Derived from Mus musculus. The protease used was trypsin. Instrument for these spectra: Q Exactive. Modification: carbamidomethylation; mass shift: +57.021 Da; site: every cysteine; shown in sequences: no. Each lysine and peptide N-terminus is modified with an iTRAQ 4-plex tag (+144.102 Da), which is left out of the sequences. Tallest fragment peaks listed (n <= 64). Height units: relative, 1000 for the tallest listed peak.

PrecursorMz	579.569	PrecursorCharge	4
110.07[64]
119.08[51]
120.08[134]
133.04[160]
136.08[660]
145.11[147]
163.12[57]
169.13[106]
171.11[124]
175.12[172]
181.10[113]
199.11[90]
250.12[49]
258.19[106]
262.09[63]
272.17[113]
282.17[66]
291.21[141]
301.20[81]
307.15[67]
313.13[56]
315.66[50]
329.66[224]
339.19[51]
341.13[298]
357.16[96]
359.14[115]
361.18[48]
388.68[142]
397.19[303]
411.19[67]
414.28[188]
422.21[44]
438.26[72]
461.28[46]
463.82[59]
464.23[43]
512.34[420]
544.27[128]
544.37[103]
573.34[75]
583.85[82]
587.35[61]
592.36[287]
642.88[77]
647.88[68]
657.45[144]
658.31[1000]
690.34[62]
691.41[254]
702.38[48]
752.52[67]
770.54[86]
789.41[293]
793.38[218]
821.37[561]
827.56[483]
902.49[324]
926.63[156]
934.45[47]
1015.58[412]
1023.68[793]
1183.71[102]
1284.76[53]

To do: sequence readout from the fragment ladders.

Precursor neutral mass is 2314.247 Da (m/z 579.569, charge state 4+).

y ions, from the C-terminus, starting at water plus a proton (19.018):
y1 175.12: +156.10 = R
y2 272.17: +97.05 = P
y3 544.37: +272.20 = K(+144.10)
y4 657.45: +113.08 = L/I
y5 770.54: +113.09 = L/I
y6 827.56: +57.02 = G
y7 926.63: +99.07 = V
y8 1023.68: +97.05 = P
y9 1183.71: +160.03 = C(+57.02)
y10 1284.76: +101.05 = T
The last y ion falls 1030.49 short of MH+, which corresponds to residues left unassigned

Beginning at a proton (1.007), read the b ions from the N-terminus:
b1 282.17: +281.16 = H with the terminal +144.10
b2 397.19: +115.02 = D
b3 544.27: +147.08 = F
b4 658.31: +114.04 = N
b5 821.37: +163.06 = Y
b6 934.45: +113.08 = L/I

Joining the ladders at b 934.45 and y 1284.76: 97.05 = P

Record: peptide HDFNYLPTCPVGLIKPR, matched; mass 2314.250 Da, calculated. The steps do not tell L from I, so the letters chosen there are not shown by the ladders.

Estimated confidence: almost certain
Assigned peaks: [(658.31, "b4"), (1023.68, "y8"), (136.08, "Imm-Y"), (821.37, "b5"), (827.56, "y6"), (512.34, "y8++"), (397.19, "b2"), (341.13, "PTC-H2O internal"), (592.36, "y9++"), (691.41, "y11++"), (329.66, "b4++"), (793.38, "a5"), (414.28, "y6++"), (175.12, "y1"), (133.04, "Imm-C(cam)"), (926.63, "y7"), (145.11, "whole tag"), (657.45, "y4"), (120.08, "Imm-F"), (544.27, "b3"), (171.11, "GL internal"), (359.14, "PTC internal"), (272.17, "y2"), (181.10, "PT-H2O internal"), (544.37, "y3"), (1183.71, "y9"), (357.16, "CPV internal"), (199.11, "PT internal"), (770.54, "y5"), (583.85, "y9-NH3++"), (642.88, "y10++"), (411.19, "b5++"), (752.52, "PVGLIK internal"), (282.17, "b1"), (110.07, "Imm-H"), (262.09, "TC internal"), (463.82, "y7++"), (1284.76, "y10"), (934.45, "b6"), (461.28, "y11+++")]